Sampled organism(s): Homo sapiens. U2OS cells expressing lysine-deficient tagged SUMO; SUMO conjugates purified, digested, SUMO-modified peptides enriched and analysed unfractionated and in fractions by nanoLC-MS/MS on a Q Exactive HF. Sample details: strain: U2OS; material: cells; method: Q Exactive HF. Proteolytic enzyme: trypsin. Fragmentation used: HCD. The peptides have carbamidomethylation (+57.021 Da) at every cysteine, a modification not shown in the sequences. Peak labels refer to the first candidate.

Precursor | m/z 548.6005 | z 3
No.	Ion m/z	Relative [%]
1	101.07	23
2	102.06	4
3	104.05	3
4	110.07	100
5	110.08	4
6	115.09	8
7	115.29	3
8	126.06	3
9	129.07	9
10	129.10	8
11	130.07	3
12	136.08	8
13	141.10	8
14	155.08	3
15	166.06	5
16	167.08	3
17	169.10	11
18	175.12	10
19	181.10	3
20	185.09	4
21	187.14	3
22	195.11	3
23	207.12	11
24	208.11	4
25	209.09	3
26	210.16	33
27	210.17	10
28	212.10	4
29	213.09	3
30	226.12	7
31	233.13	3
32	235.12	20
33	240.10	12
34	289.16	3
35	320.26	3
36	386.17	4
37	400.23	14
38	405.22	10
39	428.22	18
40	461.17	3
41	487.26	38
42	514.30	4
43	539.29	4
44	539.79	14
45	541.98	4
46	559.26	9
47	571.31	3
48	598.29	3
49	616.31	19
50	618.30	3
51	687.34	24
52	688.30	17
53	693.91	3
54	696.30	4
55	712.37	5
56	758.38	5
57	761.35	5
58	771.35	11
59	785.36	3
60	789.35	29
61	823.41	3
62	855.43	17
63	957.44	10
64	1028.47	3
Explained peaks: 102.06 (E immonium) | 175.12 (y1) | 226.12 (PAG internal) | 386.17 (b6-H2O++) | 400.23 (y4) | 428.22 (y9++) | 487.26 (y5) | 559.26 (b4) | 598.29 (y6-H2O) | 616.31 (y6) | 687.34 (y7) | 688.30 (b5) | 758.38 (y8) | 761.35 (a6) | 771.35 (b6-H2O) | 789.35 (b6) | 855.43 (y9) | 957.44 (b8) | 1028.47 (b9)
Top hit: RSWEETPAAESPAGR
ID confidence: 0.99
Chemical formula: C69H106N22O25 | Share of listed intensity explained: 39% | Cleavages seen: 9 of 14 | Observed mass: 1642.780 Da